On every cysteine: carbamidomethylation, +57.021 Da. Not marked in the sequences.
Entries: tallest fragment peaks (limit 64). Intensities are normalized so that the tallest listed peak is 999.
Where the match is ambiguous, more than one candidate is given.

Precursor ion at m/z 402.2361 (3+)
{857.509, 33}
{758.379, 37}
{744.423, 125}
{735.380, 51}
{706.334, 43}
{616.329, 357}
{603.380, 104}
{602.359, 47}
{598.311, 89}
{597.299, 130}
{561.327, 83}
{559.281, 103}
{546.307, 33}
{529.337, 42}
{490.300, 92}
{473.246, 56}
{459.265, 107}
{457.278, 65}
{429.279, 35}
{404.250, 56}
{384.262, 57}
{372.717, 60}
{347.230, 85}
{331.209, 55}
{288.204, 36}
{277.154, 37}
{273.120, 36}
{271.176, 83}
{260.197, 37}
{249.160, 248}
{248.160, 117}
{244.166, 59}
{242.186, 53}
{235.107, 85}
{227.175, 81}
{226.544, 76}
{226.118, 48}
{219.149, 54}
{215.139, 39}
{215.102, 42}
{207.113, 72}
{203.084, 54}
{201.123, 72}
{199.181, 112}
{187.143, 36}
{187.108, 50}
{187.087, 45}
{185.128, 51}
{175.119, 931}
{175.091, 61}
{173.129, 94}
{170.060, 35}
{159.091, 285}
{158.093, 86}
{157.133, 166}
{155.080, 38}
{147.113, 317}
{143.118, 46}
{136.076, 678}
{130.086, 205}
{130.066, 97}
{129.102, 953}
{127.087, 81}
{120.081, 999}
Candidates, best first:
* LYAIKPDGSLK, confident, 99%
Calculated mass: 1203.6863 Da; Precursor error: +0.1 ppm; Backbone bonds with an ion: 9 of 10; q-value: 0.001; Source protein: WD40-like repeat protein (Ferpe_0574, H9UB14); Position in protein: 157-167; Precursor neutral mass: 1203.686 Da; Cleavage: one end was not made by the enzyme; Order not fixed by the main ion series: P6-D7
Peak annotations: 129.102 is y1-18, 136.076 is imm. Y, 616.329 is y6, 147.113 is y1, 249.160 is a2, 130.086 is y1-17, 744.423 is y7, 347.230 is y3, 372.717 is y7^2+, 404.250 is y4, 242.186 is y2-18, 260.197 is y2, 277.154 is b2, 546.307 is y10^2+, 857.509 is y8

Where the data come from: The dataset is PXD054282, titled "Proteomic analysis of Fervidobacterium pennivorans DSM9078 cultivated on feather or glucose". The biological source of the sample is Fervidobacterium pennivorans DSM 9078. Digested with trypsin. Measured on Orbitrap Exploris 480.